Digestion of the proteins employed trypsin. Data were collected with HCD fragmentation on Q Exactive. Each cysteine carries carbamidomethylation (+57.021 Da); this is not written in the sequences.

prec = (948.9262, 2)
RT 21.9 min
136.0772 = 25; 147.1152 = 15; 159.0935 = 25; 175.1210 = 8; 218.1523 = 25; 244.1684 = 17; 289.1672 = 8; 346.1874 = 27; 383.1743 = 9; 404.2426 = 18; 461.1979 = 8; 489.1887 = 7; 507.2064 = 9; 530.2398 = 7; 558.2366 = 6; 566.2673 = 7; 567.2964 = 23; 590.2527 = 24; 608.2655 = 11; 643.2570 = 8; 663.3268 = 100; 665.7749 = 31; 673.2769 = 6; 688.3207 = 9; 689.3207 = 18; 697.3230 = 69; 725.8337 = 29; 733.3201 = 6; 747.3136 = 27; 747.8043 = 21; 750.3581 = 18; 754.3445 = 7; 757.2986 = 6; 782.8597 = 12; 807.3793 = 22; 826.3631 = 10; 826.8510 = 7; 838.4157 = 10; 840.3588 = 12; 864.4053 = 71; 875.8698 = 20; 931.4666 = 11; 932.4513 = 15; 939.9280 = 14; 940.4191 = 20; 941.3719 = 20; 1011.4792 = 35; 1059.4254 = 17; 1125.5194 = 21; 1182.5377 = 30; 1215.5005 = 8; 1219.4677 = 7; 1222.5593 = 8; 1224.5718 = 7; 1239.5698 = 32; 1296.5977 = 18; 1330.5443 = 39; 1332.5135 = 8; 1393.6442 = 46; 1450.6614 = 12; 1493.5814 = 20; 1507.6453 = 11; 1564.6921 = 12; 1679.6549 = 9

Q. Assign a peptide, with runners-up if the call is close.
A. GTFHDDRDDGVDYWAK
How sure: firm, 99%

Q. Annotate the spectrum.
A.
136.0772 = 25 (immonium Y); 147.1152 = 15 (y1); 159.0935 = 25 (immonium W); 175.1210 = 8 (n/a); 218.1523 = 25 (y2); 244.1684 = 17 (n/a); 289.1672 = 8 (n/a); 346.1874 = 27 (n/a); 383.1743 = 9 (n/a); 404.2426 = 18 (n/a); 461.1979 = 8 (n/a); 489.1887 = 7 (n/a); 507.2064 = 9 (n/a); 530.2398 = 7 (a5); 558.2366 = 6 (b5); 566.2673 = 7 (n/a); 567.2964 = 23 (y4); 590.2527 = 24 (n/a); 608.2655 = 11 (b11++); 643.2570 = 8 (n/a); 663.3268 = 100 (n/a); 665.7749 = 31 (b12++); 673.2769 = 6 (b6); 688.3207 = 9 (n/a); 689.3207 = 18 (n/a); 697.3230 = 69 (n/a); 725.8337 = 29 (n/a); 733.3201 = 6 (n/a); 747.3136 = 27 (b13++); 747.8043 = 21 (n/a); 750.3581 = 18 (n/a); 754.3445 = 7 (n/a); 757.2986 = 6 (n/a); 782.8597 = 12 (n/a); 807.3793 = 22 (n/a); 826.3631 = 10 (n/a); 826.8510 = 7 (n/a); 838.4157 = 10 (y7); 840.3588 = 12 (b14++); 864.4053 = 71 (n/a); 875.8698 = 20 (b15++); 931.4666 = 11 (n/a); 932.4513 = 15 (n/a); 939.9280 = 14 (prec-H2O++); 940.4191 = 20 (prec-NH3++); 941.3719 = 20 (n/a); 1011.4792 = 35 (n/a); 1059.4254 = 17 (b9); 1125.5194 = 21 (n/a); 1182.5377 = 30 (n/a); 1215.5005 = 8 (b11); 1219.4677 = 7 (n/a); 1222.5593 = 8 (n/a); 1224.5718 = 7 (y10); 1239.5698 = 32 (n/a); 1296.5977 = 18 (n/a); 1330.5443 = 39 (b12); 1332.5135 = 8 (n/a); 1393.6442 = 46 (n/a); 1450.6614 = 12 (n/a); 1493.5814 = 20 (b13); 1507.6453 = 11 (n/a); 1564.6921 = 12 (n/a); 1679.6549 = 9 (b14)

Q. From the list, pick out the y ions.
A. y1, y2, y4, y7 and y10.

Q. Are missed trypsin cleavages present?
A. 1, after R7.

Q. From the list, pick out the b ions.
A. b5, b6, b9, b11, b12, b13, b14 and b15.